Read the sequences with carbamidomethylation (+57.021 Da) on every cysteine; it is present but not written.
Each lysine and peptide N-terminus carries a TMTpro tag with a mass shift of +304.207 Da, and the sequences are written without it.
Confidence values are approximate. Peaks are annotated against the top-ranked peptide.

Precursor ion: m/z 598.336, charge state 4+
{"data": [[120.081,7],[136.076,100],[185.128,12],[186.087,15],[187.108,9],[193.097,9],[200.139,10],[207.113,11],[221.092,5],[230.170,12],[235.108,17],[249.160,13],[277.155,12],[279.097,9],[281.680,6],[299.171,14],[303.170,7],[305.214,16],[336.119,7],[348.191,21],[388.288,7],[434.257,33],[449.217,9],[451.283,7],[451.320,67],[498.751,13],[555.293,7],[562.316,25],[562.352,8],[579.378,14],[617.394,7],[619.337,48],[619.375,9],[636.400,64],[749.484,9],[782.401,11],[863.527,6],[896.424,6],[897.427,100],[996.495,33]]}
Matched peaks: 136.076 = imm. Y; 185.128 = internal IA; 186.087 = internal QG; 193.097 = internal GY-CO; 207.113 = internal AY-CO; 221.092 = internal GY; 235.108 = internal AY; 249.160 = internal YL-CO; 277.155 = internal YL; 279.097 = internal YD; 281.680 = y2-NH3++; 299.171 = internal LAN; 305.214 = cleaved tag; 336.119 = internal GYD; 348.191 = internal IAY; 434.257 = b1+; 451.320 = y1+; 562.316 = b2+; 562.352 = y2-NH3+; 579.378 = y2+; 619.337 = b3+; 619.375 = y3-NH3+; 636.400 = y3+; 749.484 = y4+; 782.401 = b4+; 863.527 = y5+; 897.427 = b5+; 996.495 = b6+
Candidate peptides:
#1 EQGYDVIAYLANIGQK | near certain, 99%
Modifications: only the fixed ones; Elemental formula: C96[13C]14H174N22[15N]4O32; Calculated monoisotopic mass: 2389.3139 Da; Bonds covered: 11 of 15; Species: Rattus norvegicus; Precursor neutral mass: 2389.315 Da; Order not shown by the fragments: I7-A11

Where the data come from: The sample under study is from Rattus norvegicus. Sample conditions: strain: Wistar (RjHan:WI), male; material: liver; fraction: 1. The enzyme used for digestion was trypsin. The fragmentation method was HCD, and the measurements were made on Q Exactive HF.